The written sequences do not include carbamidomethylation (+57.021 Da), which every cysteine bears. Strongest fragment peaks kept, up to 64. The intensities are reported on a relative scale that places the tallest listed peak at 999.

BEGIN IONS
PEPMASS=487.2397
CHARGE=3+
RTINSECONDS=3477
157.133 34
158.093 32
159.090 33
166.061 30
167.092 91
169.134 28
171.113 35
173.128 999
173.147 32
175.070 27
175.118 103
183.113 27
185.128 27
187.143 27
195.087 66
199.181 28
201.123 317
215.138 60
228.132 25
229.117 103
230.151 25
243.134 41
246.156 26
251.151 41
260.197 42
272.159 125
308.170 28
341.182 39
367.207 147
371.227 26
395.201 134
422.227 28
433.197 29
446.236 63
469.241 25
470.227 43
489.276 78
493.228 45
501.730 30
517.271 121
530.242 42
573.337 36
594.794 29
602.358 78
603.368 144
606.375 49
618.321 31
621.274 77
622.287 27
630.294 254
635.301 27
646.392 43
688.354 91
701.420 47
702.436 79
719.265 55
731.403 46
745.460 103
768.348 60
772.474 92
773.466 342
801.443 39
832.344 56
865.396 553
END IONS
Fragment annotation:
| m/z | ion |
|---|---|
| 158.093 | y1-NH3 |
| 167.092 | int(GH-CO) |
| 171.113 | int(LG) |
| 173.128 | a2 |
| 175.118 | y1 |
| 183.113 | b2-H2O |
| 195.087 | int(GH) |
| 201.123 | b2 |
| 308.170 | int(LGH) |
| 371.227 | int(LSLG) |
| 395.201 | int(SLGH) |
| 433.197 | y8++ |
| 501.730 | y9++ |
| 530.242 | y10++ |
| 621.274 | y6 |
| 630.294 | y12++ |
| 768.348 | y7 |
| 865.396 | y8 |
Possible sequences: {"SLSLGHPFGATGCR": "confident"}
Modified residues: only the fixed ones
Elemental formula: C62H98N20O19S
Calculated mass: 1458.7038 Da
Precursor mass error: -4.5 ppm
Share of listed intensity explained: 51%
Cleavages seen: 7 of 13
Observed mass: 1458.697 Da
Specificity: one end was not made by the enzyme
Order not fixed by the main ion series: S1-L2, S3-L4, G9-C13

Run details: The analysed material came from Cricetulus griseus. The study asks how lowering culture temperature changes the proteome of a monoclonal antibody-producing CHO-K1 cell line. Shake-flask cultures were grown at 37 °C, and after 48 h some flasks were shifted to 31 °C while the others stayed at 37 °C. Cells were sampled for label-free LC-MS/MS proteomics. Protease: trypsin. Run on Orbitrap Eclipse, fragmented with HCD.